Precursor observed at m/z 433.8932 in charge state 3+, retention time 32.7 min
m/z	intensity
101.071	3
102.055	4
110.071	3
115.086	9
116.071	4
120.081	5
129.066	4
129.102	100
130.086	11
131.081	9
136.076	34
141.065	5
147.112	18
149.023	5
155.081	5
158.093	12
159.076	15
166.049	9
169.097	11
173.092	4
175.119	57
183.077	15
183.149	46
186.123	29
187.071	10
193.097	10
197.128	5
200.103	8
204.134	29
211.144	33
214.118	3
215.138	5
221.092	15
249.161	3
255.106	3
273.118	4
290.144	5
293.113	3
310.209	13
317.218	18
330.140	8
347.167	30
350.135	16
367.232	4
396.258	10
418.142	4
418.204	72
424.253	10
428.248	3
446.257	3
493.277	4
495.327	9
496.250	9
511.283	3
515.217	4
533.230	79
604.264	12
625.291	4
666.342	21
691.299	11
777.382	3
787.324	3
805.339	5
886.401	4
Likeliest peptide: GKPIVNSADAGDR
Posterior probability: 0.99
Molecular formula: C53H90N18O20; Precursor error: -0.1 ppm; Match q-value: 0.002; Observed mass: 1298.658 Da
Peak assignments: 158.093 y1-NH3, 169.097 b2-NH3, 175.119 y1, 186.123 b2, 273.118 y2-NH3, 290.144 y2, 310.209 internal PIV, 330.140 y3-NH3, 347.167 y3, 396.258 b4, 418.204 y4, 424.253 internal PIVN, 495.327 b5, 511.283 internal PIVNS, 515.217 y5-H2O, 533.230 y5, 604.264 y6, 691.299 y7, 787.324 y8-H2O, 805.339 y8, 886.401 y9-H2O

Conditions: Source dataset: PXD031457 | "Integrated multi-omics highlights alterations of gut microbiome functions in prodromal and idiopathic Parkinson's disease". Experimental condition: organism: human gut metagenome; material: feces; clinical group: idiopathic REM sleep behaviour disorder. The peptides come from proteins digested with trypsin. The mass spectrometer was Q Exactive HF.